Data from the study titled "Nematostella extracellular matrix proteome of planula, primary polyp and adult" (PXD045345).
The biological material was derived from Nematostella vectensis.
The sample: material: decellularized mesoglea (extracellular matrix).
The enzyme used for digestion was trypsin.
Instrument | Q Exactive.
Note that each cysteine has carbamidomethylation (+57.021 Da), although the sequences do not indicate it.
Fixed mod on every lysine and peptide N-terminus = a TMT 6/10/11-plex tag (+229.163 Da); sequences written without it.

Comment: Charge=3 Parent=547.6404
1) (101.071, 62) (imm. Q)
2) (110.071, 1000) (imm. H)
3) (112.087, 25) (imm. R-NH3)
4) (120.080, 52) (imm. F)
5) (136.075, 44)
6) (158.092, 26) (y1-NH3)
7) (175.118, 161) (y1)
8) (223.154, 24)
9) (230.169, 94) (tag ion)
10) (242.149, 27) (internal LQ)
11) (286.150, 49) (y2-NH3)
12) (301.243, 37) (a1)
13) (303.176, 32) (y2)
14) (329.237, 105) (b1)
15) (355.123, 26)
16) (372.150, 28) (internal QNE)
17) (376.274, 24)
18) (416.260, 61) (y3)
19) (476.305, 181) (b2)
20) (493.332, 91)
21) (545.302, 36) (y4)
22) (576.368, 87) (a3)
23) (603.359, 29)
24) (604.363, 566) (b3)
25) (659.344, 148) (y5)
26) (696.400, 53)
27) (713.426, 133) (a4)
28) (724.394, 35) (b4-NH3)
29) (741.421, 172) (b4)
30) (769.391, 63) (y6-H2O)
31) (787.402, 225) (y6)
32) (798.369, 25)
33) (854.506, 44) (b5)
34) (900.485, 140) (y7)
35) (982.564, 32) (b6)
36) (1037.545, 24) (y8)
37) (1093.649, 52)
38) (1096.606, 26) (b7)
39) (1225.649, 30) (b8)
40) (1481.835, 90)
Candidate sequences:
1. VFQHLQNEIQR, probability 0.99
PTMs: only the fixed ones | Elemental formula: C70[13C]4H118N21[15N]O20 | Theoretical neutral mass: 1639.8997 Da | Explained intensity: 89% | Cleavages seen: 10 of 10 | Precursor neutral mass: 1639.899 Da